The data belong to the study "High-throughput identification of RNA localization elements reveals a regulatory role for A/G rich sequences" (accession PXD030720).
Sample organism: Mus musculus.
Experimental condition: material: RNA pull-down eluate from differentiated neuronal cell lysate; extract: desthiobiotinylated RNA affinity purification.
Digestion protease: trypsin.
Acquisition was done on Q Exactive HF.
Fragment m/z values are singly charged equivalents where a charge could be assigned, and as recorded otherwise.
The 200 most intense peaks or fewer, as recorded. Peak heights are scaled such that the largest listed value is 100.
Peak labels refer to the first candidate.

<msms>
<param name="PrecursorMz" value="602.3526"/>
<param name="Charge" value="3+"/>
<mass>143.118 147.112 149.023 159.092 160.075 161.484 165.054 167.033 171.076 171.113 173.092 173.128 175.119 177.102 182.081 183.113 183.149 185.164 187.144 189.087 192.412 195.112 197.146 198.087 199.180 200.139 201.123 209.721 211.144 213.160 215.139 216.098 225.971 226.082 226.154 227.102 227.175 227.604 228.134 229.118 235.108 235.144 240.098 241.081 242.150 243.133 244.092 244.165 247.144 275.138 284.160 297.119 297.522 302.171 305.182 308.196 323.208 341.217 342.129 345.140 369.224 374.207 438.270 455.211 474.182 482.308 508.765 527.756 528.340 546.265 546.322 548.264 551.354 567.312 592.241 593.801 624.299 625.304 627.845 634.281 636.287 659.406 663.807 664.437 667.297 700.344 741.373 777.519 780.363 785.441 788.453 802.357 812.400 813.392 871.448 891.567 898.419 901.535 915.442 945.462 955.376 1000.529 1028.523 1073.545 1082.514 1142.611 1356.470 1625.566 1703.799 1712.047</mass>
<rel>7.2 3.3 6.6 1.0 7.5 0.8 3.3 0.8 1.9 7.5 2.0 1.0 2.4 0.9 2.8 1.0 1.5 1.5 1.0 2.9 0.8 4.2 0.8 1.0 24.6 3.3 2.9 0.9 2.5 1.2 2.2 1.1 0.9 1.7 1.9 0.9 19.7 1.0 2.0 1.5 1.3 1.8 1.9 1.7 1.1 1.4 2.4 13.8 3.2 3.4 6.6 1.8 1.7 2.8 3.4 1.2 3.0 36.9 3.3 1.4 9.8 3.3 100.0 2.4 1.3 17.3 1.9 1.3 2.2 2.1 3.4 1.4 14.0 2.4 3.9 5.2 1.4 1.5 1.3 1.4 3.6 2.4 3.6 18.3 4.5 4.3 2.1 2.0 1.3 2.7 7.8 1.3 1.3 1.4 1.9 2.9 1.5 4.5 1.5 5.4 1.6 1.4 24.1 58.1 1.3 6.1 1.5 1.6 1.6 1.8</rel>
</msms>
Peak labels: {"147.112": "y1 +K", "244.165": "y2 +P", "341.217": "y3 +P", "171.113": "y3^2+", "438.270": "y4 +P", "551.354": "y5 +L", "664.437": "y6 +L", "777.519": "y7 +I", "891.567": "y8 +N", "227.175": "b2 +LL", "528.340": "b5 +LTS", "785.441": "b7 +QE", "1028.523": "b9 +EN", "226.154": "y2-H2O", "323.208": "y3-H2O", "199.180": "a2", "1000.529": "a9", "171.076": "int TS-H2O", "183.149": "int LP-CO", "187.144": "int LT-CO", "189.087": "int TS", "195.112": "int PP", "198.087": "int SQ-H2O", "200.139": "int NI-CO", "211.144": "int LP", "215.139": "int LT", "216.098": "int SQ", "226.082": "int EN-H2O", "228.134": "int NI", "244.092": "int EN", "284.160": "int LTS-H2O", "302.171": "int LTS", "308.196": "int LPP", "345.140": "int SQE", "474.182": "int SQEE"}
Putative peptide: LLLTSQEENILLPPPK
Confidence: near certain
PTMs: none; Chemical formula: C83H141N19O25; Monoisotopic mass: 1804.0346 Da; Precursor error: +0.8 ppm; Backbone bonds with an ion: 11 of 15; From protein: MKIAA0632 protein (mKIAA0632, Q6A032); Residues whose order the peaks leave open: L3-S5, Q6-E7